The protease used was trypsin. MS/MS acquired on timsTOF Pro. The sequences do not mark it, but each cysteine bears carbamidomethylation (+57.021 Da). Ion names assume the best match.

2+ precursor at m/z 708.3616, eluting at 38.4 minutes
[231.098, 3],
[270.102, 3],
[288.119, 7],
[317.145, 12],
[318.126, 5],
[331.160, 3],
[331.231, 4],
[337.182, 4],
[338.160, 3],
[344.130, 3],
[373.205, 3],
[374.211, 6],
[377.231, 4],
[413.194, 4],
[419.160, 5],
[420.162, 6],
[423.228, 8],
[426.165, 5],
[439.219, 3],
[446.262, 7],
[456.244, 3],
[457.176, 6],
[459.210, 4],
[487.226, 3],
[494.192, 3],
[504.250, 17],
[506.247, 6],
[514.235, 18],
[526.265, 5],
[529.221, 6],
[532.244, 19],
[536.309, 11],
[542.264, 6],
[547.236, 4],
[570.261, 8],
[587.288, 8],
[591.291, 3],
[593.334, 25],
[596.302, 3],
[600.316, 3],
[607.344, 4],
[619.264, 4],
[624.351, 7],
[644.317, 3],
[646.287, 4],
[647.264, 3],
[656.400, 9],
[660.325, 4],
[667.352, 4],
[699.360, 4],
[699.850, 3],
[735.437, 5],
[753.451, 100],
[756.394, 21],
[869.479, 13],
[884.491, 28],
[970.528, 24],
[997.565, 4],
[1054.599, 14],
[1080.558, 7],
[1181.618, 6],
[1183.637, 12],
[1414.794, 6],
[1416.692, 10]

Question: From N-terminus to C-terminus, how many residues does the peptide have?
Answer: 13 residues in total.

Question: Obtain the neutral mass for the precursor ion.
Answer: Multiplying (m/z − 1.00728) by 2 gives a neutral mass of 1414.709 Da.

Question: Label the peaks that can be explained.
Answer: 753.451 (y7+) | 884.491 (y8+) | 532.244 (b5+) | 514.235 (b5-H2O+) | 504.250 (a5+) | 1054.599 (y10+) | 1183.637 (y11+) | 536.309 (internal PPEVL) | 656.400 (y6+) | 288.119 (internal TEG) | 735.437 (y7-H2O+) | 419.160 (b4+) | 377.231 (y7++) | 997.565 (y9+) | 607.344 (internal PPEVLA) | 331.231 (y3+) | 699.360 (precursor-H2O++) | 344.130 (b3-H2O+) | 699.850 (precursor-NH3++) | 231.098 (internal TE)

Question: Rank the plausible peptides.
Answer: MTEGLMPPEVLAK, fairly high, 90%

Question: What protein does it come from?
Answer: Short-chain alcohol dehydrogenase (CCNA_02178, A0A0H3C9R0), residues 202 to 214.

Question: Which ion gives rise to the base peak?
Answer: Peak at m/z 753.451, assigned y7+: the last 7 residues (PPEVLAK), charge 1+.